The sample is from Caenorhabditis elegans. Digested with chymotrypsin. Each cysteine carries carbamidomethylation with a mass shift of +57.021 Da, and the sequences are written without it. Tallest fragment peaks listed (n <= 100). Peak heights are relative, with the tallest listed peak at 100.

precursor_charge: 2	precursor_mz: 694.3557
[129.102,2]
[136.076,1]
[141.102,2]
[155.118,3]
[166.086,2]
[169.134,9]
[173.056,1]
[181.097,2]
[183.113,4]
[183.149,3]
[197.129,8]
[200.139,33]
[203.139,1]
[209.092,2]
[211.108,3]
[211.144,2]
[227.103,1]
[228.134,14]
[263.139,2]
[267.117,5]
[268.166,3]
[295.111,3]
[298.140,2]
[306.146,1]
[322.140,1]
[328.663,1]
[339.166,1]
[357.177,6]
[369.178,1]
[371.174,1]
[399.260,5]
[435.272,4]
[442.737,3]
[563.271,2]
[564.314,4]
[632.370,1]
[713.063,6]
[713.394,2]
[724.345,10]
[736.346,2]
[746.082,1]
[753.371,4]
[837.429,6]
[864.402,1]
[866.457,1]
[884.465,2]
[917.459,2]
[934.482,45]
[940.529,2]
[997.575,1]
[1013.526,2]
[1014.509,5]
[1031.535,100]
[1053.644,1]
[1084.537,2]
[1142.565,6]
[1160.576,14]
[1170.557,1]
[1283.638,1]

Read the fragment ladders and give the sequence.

Converting the precursor at m/z 694.3557 (2+) to neutral mass gives 1386.697 Da.

y-ion ladder, read starting at the C-terminus, from H2O plus a proton (19.018):
y1 166.086: +147.068 = F
y3 435.272: +269.186 = perhaps L/I + R (order unknown)
y4 564.314: +129.042 = E
y5 724.345: +160.031 = C(+57.02)
y6 837.429: +113.084 = L/I
y7 934.482: +97.053 = P
y8 1031.535: +97.053 = P
y9 1160.576: +129.041 = E
From the last y ion to the whole peptide (MH+): 227.13 = perhaps A + R, or L/I + N, or Q + V (order unknown)

b series from the N-terminal end, starting value H+ (1.007):
b2 228.134: +227.127 = perhaps A + R, or L/I + N, or Q + V (order unknown)
b3 357.177: +129.043 = E

Combined: <227.127>EPPLCE<269.186>F. These steps give only the mass of each gap. L = Leu or Ile.

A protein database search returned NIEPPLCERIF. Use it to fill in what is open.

NI accounts for the 227.127 gap (calc. 227.127).
RI accounts for the 269.186 gap (calc. 269.185).
Peptide mass: 1386.697 Da (calculated).

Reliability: 0.99
Peak annotations:
166.086: y1
183.149: internal-PL-CO
200.139: a2
209.092: internal-EP-H2O
211.108: b2-NH3
211.144: internal-PL
227.103: internal-EP
228.134: b2
339.166: b3-H2O
357.177: b3
371.174: internal-PLC
435.272: y3
564.314: y4
724.345: y5
753.371: internal-PPLCER
837.429: y6
917.459: y7-NH3
934.482: y7
1013.526: y8-H2O
1014.509: y8-NH3
1031.535: y8
1142.565: y9-H2O
1160.576: y9